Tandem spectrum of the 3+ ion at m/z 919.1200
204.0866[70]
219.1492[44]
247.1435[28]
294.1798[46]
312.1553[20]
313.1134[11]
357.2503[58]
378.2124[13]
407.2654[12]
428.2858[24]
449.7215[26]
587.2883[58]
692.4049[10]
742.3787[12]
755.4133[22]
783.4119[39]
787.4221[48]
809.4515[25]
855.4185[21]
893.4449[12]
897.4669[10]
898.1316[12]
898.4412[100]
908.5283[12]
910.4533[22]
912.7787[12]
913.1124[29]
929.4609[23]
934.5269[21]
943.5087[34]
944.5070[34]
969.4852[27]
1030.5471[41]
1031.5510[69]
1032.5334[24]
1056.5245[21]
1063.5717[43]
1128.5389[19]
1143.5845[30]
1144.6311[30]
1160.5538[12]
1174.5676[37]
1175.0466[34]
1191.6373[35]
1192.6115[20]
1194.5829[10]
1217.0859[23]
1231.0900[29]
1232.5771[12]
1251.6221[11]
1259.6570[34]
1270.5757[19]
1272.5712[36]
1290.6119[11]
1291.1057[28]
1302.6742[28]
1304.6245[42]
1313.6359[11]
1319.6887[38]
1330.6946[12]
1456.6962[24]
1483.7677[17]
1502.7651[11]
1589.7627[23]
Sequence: RQTSGGPVDASSEYQQELERELFK picked at isotope +1
Confidence: 90%
Modifications: none; Explained intensity: 42%; Neutral mass: 2754.338 Da (M+1 peak)
Peak labels:
294.1798  y2+
312.1553  internal-PVD
407.2654  y3+
449.7215  b9++
587.2883  b6+
692.4049  y5+
755.4133  a8+
783.4119  b8+
893.4449  y14++
898.4412  b9+
912.7787  precursor-H2O+++
913.1124  precursor-NH3+++
934.5269  y7+
969.4852  b10+
1056.5245  b11+
1063.5717  y8+
1191.6373  y9+
1231.0900  b22++
1272.5712  b13+
1290.6119  y23-H2O++
1291.1057  y23-NH3++
1302.6742  y10-NH3+
1304.6245  b23++
1319.6887  y10+

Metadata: In terms of species, the sample is from Homo sapiens. Digestion protease: trypsin. Fragmented using HCD.